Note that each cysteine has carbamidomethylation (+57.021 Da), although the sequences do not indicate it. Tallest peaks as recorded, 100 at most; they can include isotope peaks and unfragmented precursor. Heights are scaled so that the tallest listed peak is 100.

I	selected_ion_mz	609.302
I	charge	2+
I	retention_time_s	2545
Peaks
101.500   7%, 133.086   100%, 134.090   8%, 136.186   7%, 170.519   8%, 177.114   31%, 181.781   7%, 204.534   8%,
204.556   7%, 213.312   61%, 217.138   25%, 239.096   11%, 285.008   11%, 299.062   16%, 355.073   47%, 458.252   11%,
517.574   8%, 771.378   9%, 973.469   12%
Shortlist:
1) MITTPTDWPR, probability 90%
Modifications: none
Elemental formula: C54H84N14O16S
Bond coverage: 3 of 9
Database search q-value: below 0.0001
Source protein: Polyketide synthase Pks13 (pks13, I6X8D2)
Protein positions: 507-516
Taxon: Mycobacterium tuberculosis
Precursor neutral mass: 1216.589 Da
Peaks accounted for: a2 (217.138) | y8 (973.469) | y3 (458.252) | y6 (771.378)

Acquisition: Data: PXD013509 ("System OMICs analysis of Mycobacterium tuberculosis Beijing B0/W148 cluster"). The analysed material came from Mycobacterium tuberculosis. Sample conditions: material: cells; medium: Middlebrook 7H9 with OADC; extract: whole-cell lysate, in-gel trypsin digest. enzyme=trypsin. The mass spectrometer used for acquisition was Q Exactive.